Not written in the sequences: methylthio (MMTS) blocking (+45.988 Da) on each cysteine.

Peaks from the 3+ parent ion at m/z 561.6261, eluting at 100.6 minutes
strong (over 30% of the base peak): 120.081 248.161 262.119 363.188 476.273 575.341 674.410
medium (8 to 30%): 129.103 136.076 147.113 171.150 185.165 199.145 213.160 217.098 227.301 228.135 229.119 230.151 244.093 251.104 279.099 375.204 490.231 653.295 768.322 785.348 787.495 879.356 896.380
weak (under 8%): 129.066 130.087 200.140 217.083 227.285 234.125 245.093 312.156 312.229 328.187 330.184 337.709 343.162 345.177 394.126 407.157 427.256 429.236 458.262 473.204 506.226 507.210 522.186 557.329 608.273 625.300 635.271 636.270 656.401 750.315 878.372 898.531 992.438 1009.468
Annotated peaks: 674.410: y6+; 575.341: y5+; 248.161: y2+; 262.119: b2+; 476.273: y4+; 120.081: immonium F; 363.188: y3+; 136.076: immonium Y; 490.231: b4+; 199.145: internal VV; 787.495: y7+; 896.380: b7+; 171.150: internal VV-CO; 147.113: y1+; 768.322: b6+; 129.103: y1-H2O+; 653.295: b5+; 375.204: b3+; 185.165: internal IV-CO; 213.160: internal IV; 279.099: internal DY; 244.093: internal DQ; 251.104: internal DY-CO; 230.151: y2-H2O+; 879.356: b7-NH3+; 229.119: internal LD; 228.135: internal NL; 473.204: b4-NH3+; 507.210: internal LDYD; 427.256: internal VVLD; 328.187: internal VLD; 245.093: b2-NH3+; 345.177: y3-H2O+; 407.157: internal YDQ; 200.140: internal NL-CO; 625.300: a5+; 343.162: internal NLD; 312.229: internal IVV; 557.329: y5-H2O+; 636.270: b5-NH3+; 130.087: y1-NH3+; 458.262: y4-H2O+; 217.083: internal DT; 429.236: internal VLDT; 656.401: y6-H2O+; 522.186: internal DYDQ; 506.226: internal NLDY; 898.531: y8-NH3+; 1009.468: b8+; 394.126: internal DYD; 878.372: b7-H2O+; 337.709: y6++; 234.125: a2+; 750.315: b6-H2O+; 992.438: b8-NH3+
Hits:
1. FNLDYDQIVVLDTK (prob. 99%)
Chemical formula: C77H119N17O25; Precursor error: +0.1 ppm; Intensity explained: 94%; Cleavages seen: 12 of 13; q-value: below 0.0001; Order not fixed by the main ion series: F1-N2

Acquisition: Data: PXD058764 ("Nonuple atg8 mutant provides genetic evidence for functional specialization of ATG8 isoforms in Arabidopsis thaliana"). In terms of species, the sample is from Arabidopsis thaliana. Sample details: strain: Col-0; material: seedlings, 7-day-old; extract: streptavidin pull-down of biotinylated proteins, on-bead trypsin digest. Cleaved with trypsin. Fragmentation: HCD; instrument: Orbitrap Exploris 480.